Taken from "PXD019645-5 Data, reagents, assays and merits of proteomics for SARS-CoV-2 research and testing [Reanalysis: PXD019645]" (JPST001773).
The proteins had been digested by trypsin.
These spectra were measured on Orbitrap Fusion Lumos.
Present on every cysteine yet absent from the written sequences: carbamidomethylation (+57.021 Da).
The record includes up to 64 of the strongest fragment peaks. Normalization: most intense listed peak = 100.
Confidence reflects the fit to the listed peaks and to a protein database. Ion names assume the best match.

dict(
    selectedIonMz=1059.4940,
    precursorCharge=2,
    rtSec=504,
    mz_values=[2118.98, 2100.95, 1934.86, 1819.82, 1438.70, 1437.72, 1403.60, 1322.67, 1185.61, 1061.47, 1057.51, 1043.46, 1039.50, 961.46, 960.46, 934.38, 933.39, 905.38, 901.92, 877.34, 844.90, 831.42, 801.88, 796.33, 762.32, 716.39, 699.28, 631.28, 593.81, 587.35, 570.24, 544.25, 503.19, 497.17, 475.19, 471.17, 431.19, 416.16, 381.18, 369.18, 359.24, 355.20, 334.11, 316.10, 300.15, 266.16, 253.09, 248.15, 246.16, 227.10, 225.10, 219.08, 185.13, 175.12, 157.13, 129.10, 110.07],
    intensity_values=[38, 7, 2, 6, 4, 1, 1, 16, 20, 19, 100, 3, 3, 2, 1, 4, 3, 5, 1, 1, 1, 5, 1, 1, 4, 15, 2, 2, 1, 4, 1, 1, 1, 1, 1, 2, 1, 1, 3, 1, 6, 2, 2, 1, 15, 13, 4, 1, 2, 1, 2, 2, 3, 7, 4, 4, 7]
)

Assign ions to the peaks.
y1 175.12
y2 246.16
y3 359.24
y5 587.35
y6 716.39
y7 831.42
y8 960.46
y9 1057.51
y10 1185.61
y11 1322.67
b2 185.13
b3 300.15
b4 431.19
b9 1061.47
y9-H2O 1039.50
b9-H2O 1043.46
a2 157.13
int(MS) 219.08
int(DH-CO) 225.10
int(PE) 227.10
int(DH) 253.09
int(HK) 266.16
int(DMS-H2O) 316.10
int(DMS) 334.11
int(KPE) 355.20
int(DHK) 381.18
int(YDH) 416.16
int(PEDE) 471.17
int(DMSY) 497.17
int(SYDH) 503.19
int(YDHK) 544.25
int(PEDEV) 570.24
int(PEDEVE) 699.28
immonium H 110.07

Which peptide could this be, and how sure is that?
  ALDMSYDHKPEDEVELAR | firm

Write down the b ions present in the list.
b2, b3, b4 and b9.

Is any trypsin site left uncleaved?
No.

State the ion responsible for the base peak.
The identity of the m/z 1057.51 peak is y9: the last 9 residues (PEDEVELAR), charge 1+.

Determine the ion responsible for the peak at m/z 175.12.
m/z 175.12 is y1: the last residue (R), charge 1+.